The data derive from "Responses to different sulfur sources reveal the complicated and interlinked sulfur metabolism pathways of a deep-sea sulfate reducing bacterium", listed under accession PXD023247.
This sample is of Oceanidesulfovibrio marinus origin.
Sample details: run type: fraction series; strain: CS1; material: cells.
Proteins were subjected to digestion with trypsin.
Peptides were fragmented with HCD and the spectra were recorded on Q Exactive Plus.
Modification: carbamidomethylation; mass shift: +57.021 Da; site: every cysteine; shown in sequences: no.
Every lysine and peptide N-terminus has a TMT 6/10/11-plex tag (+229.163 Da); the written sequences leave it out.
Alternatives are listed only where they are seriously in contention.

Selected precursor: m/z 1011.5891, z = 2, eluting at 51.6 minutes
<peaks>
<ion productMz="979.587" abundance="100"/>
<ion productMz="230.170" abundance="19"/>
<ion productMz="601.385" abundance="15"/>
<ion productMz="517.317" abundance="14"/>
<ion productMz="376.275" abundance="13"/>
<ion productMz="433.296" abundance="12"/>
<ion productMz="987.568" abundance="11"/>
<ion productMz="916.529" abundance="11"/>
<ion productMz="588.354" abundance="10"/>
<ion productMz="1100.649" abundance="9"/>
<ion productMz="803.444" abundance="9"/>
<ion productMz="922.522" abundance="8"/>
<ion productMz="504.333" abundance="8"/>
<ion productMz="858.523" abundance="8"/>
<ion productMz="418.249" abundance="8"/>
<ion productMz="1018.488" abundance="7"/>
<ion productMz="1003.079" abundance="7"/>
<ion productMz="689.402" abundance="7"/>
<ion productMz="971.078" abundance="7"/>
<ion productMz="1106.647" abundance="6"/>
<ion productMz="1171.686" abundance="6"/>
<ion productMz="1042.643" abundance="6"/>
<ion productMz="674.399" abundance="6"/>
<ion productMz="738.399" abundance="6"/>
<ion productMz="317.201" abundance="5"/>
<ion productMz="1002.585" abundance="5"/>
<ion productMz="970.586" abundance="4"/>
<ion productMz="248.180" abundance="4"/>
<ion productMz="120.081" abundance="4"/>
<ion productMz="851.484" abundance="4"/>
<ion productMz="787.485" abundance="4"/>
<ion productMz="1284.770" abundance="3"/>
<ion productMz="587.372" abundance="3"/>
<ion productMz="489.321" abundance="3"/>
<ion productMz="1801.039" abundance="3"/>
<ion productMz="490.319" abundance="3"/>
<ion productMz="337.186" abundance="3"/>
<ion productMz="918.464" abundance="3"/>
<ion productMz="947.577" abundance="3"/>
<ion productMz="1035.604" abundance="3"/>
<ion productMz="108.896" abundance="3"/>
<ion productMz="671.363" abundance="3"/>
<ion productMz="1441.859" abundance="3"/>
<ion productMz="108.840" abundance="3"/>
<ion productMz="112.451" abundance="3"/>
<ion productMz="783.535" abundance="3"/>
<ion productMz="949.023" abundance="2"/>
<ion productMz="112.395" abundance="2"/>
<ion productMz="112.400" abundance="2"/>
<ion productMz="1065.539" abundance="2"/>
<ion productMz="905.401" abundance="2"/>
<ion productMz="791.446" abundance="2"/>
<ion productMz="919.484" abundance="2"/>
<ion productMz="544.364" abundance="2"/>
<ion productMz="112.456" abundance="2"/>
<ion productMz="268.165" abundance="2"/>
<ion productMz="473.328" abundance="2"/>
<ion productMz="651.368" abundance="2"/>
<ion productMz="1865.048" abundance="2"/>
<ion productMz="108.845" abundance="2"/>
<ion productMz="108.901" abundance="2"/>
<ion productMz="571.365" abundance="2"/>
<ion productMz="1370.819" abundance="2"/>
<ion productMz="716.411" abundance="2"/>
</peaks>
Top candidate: STVATNIAIALSM(ox)AGK - confident
Modifications: oxidation on M13 | Formula: C82[13C]8H158N20[15N]2O27S | Theoretical neutral mass: 2021.1597 Da | Bond coverage: 15 of 15 | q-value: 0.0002 | Organism: Oceanidesulfovibrio marinus
Peak annotations:
cleaved tag 230.170
b1 317.201
y1 376.275
b2 418.249
y2 433.296
a3 489.321
y3 504.333
b3 517.317
y4-CH4SO 587.372
b4 588.354
y4 651.368
y5-CH4SO 674.399
b5 689.402
y5 738.399
y6-CH4SO 787.485
b6 803.444
y6 851.484
y7-CH4SO 858.523
b7 916.529
y7 922.522
parent-CH4SO(2+) 979.587
b8 987.568
parent-H2O(2+) 1002.585
parent-NH3(2+) 1003.079
y8 1035.604
y9-CH4SO 1042.643
b9 1100.649
y9 1106.647
b10 1171.686
b11 1284.770
y12-CH4SO 1370.819
y13-CH4SO 1441.859